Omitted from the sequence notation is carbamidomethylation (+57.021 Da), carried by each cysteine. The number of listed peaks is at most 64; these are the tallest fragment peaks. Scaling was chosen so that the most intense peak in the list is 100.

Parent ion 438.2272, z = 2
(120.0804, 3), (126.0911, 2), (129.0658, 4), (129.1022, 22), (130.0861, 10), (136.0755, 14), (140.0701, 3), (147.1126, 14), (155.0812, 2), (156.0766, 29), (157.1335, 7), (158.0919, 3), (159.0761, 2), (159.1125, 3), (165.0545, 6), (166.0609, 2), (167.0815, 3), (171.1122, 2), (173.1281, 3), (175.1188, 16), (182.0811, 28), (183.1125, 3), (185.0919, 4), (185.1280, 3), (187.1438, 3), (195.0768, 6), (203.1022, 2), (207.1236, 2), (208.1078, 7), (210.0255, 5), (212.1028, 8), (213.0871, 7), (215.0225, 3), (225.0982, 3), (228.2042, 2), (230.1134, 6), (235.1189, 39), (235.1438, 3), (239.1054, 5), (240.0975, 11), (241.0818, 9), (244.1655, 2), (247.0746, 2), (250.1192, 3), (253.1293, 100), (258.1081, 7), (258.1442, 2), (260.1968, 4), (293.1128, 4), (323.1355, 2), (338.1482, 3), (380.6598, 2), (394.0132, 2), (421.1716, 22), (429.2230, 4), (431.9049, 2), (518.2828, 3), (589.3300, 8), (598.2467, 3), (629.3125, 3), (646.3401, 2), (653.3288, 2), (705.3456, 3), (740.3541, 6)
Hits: {"QTQEEIK": 0.90}
Modified residues: none
Formula: C36H62N10O15
Theoretical neutral mass: 874.4396 Da
Error: +0.3 ppm
Explained intensity: 17%
Bonds covered: 4 of 6
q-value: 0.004
From protein: Oxysterol-binding protein-related protein 8 (OSBPL8, Q9BZF1)
Ion assignments: y1-H2O = 129.1022, y1-NH3 = 130.0861, y1 = 147.1126, b2-H2O = 212.1028, b2-NH3 = 213.0871, b2 = 230.1134, y2 = 260.1968, prec-H2O^2 = 429.2230, y4 = 518.2828, b5-H2O = 598.2467, y5-NH3 = 629.3125, y5 = 646.3401

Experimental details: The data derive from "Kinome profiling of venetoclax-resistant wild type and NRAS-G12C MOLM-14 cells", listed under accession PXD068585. Species of origin: Homo sapiens. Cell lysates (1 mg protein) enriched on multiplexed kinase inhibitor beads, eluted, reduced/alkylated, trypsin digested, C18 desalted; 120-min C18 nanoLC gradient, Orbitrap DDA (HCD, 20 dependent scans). Cleaved with trypsin. For these measurements the instrument was Q Exactive HF and fragmentation was done by HCD.